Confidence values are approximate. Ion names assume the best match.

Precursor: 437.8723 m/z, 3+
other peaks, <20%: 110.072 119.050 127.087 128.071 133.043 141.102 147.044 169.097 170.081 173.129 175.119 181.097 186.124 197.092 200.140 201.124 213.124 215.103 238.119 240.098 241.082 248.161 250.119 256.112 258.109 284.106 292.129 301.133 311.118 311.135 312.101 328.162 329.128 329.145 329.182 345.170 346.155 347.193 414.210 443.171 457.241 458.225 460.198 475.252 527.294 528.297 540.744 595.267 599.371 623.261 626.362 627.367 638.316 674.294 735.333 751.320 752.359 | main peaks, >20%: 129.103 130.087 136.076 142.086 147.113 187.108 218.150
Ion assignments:
* 147.113 = y1
* 218.150 = y2
* 347.193 = y3
* 475.252 = y4
* 638.316 = y5
* 752.359 = y6
* 215.103 = b2
* 674.294 = b5
* 129.103 = y1-H2O
* 130.087 = y1-NH3
* 200.140 = y2-H2O
* 201.124 = y2-NH3
* 329.182 = y3-H2O
* 457.241 = y4-H2O
* 458.225 = y4-NH3
* 735.333 = y6-NH3
* 540.744 = y8-NH3 2+
* 197.092 = b2-H2O
* 187.108 = a2
* 240.098 = internal QE-H2O
* 258.109 = internal QE
* 292.129 = internal YQ
* 311.135 = internal QEA-H2O
* 329.145 = internal QEA
* 346.155 = internal C[+57.0215]K[+57.0215]
* 460.198 = internal C[+57.0215]K[+57.0215]N
* 623.261 = internal C[+57.0215]K[+57.0215]NY
* 133.043 = immonium C(cam)
* 136.076 = immonium Y
Peptide: DVC[+57.0215]K[+57.0215]NYQEAK
Reliability: strong
Other possibilities: none
Monoisotopic mass: 1310.5925 Da
Precursor mass error: +2.0 ppm
Bond coverage: 7 of 9
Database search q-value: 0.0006
Organism: Bos taurus
Precursor neutral mass: 1310.595 Da
Order not fixed by the main ion series: D1-V2, C3-K4

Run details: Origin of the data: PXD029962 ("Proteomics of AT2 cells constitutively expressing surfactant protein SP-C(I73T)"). Sample source (organism): Mus musculus. The sample: strain: C57BL/6J; material: isolated lung alveolar type 2 cells; genotype: wild type (WT/CreERT). Proteolysis: trypsin. Instrument = Q Exactive HF; fragmentation = HCD.